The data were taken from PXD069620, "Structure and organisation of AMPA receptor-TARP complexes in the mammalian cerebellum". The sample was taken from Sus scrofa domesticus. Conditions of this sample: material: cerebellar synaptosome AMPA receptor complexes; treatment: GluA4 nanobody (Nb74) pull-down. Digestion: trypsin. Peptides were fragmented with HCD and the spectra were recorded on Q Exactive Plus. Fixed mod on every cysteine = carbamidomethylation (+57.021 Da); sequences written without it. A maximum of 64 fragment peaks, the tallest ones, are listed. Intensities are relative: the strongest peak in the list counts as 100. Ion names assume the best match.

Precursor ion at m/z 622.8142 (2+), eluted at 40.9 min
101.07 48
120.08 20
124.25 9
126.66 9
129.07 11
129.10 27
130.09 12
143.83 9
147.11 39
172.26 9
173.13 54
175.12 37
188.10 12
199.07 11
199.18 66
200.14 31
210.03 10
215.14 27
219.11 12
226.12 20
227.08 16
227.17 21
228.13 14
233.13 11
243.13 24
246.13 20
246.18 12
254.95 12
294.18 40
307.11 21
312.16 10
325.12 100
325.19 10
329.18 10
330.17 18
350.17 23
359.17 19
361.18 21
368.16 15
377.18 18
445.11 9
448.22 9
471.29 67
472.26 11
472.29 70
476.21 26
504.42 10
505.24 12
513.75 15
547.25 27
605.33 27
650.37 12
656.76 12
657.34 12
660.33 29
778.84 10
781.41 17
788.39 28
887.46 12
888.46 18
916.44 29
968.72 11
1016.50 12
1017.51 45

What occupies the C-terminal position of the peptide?
R = arginine.

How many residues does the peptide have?
11 residues.

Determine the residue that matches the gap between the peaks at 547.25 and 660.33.
The peaks are 113.08 apart, matching leucine or isoleucine (L/I) with residue mass 113.08.

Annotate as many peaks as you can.
175.12: y(1); 361.18: y(3); 476.21: y(4); 547.25: y(5); 660.33: y(6); 788.39: y(7); 916.44: y(8); 329.18: b(3); 513.75: y(9)-H2O(2+); 312.16: b(3)-NH3; 173.13: a(2); 101.07: Imm-Q

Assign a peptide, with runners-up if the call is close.
1) SLQQQLADADR (99%)